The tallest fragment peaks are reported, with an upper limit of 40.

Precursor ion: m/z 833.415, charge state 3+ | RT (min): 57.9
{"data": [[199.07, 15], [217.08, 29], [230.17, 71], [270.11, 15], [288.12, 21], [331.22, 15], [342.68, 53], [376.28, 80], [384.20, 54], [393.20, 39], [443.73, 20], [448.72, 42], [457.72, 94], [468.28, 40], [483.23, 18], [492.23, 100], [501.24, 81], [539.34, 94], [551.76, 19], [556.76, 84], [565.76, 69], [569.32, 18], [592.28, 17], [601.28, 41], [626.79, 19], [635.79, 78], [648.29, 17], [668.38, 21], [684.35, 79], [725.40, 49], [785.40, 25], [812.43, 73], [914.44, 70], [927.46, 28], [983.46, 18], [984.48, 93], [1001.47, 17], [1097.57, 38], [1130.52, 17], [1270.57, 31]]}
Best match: (tmt)-THTDTESEASILGDSGEYK(tmt)
Assignment confidence: high
Chemical formula: C100[13C]8H170N24[15N]2O41 | Theoretical neutral mass: 2497.2226 Da | Intensity explained: 95% | Bonds covered: 17 of 18 | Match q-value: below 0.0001 | Measured neutral mass: 2497.223 Da
Annotated peaks:
376.28	y1 +K(tmt)
539.34	y2 +Y
668.38	y3 +E
725.40	y4 +G
812.43	y5 +S
927.46	y6 +D
984.48	y7 +G
1097.57	y8 +L
331.22	b1 +(tmt)-T
468.28	b2 +H
569.32	b3 +T
684.35	b4 +D
342.68	b4^2
785.40	b5 +T
393.20	b5^2
914.44	b6 +E
457.72	b6^2
1001.47	b7 +S
501.24	b7^2
1130.52	b8 +E
565.76	b8^2
601.28	b9^2 +A
384.20	b5-H2O^2
448.72	b6-H2O^2
983.46	b7-H2O
492.23	b7-H2O^2
556.76	b8-H2O^2
592.28	b9-H2O^2
1270.57	b10-H2O
635.79	b10-H2O^2
199.07	int(TD-H2O)
217.08	int(TD)
270.11	int(SEA-H2O)
288.12	int(SEA)
230.17	intact tag

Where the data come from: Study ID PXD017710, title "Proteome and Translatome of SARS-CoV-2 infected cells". Organism: Homo sapiens. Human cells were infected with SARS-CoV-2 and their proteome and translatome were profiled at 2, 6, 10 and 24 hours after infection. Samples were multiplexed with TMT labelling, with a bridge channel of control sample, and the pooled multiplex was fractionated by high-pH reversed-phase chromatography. Conditions of this sample: run type: fraction series; material: cells; fraction: 3. The digestion used trypsin. Measured on Q Exactive HF (HCD).